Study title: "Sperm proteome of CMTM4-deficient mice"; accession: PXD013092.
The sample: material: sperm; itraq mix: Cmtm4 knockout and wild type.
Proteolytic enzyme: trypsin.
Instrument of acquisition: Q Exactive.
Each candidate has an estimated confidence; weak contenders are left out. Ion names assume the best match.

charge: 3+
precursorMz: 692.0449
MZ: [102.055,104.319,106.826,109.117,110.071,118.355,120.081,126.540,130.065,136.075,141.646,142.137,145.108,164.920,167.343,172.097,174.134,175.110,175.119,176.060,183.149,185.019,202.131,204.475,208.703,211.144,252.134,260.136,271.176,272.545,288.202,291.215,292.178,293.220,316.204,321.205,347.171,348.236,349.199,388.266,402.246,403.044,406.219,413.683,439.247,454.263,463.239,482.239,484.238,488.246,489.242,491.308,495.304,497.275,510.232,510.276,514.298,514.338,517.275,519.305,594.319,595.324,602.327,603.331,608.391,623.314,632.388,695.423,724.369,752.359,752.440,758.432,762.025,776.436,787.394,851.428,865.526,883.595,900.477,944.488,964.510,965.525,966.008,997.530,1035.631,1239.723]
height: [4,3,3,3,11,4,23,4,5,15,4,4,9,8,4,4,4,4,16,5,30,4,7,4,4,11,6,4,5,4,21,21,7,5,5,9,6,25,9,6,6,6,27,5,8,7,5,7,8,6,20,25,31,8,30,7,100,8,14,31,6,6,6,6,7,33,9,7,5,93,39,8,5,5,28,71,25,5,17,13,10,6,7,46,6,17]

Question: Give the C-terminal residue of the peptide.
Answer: Arginine, symbol R.

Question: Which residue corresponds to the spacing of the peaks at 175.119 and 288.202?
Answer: Observed difference: 113.083. Matching residue: leucine or isoleucine (L/I). Residue mass: 113.084.

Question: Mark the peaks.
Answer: {"y1+ +R": 175.119, "y2+ +L": 288.202, "y4+ +PE": 514.298, "y7+ +GTD": 787.394, "y8+ +L": 900.477, "y9+ +P": 997.530, "b1+ +[+144.1021]-D": 260.136, "b2+ +S": 347.171, "b3+ +Y": 510.232, "b4+ +I": 623.314, "b5+ +E": 752.359, "b6+ +V": 851.428, "b7+ +L": 964.510, "y2-NH3+": 271.176, "y4-NH3+": 497.275, "a3+": 482.239, "a4+": 595.324, "internal LP-CO": 183.149, "internal LP": 211.144, "internal PLGTD": 484.238, "E immonium": 102.055, "Y immonium": 136.075, "whole tag": 145.108}

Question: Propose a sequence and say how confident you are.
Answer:
1. [+144.1021]-DSYIEVLLPLGTDPELR (confidence 0.99)

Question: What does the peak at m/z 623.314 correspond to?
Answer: The peak at m/z 623.314 comes from b4+, that is, the first 4 residues (DSYI), charge 1+.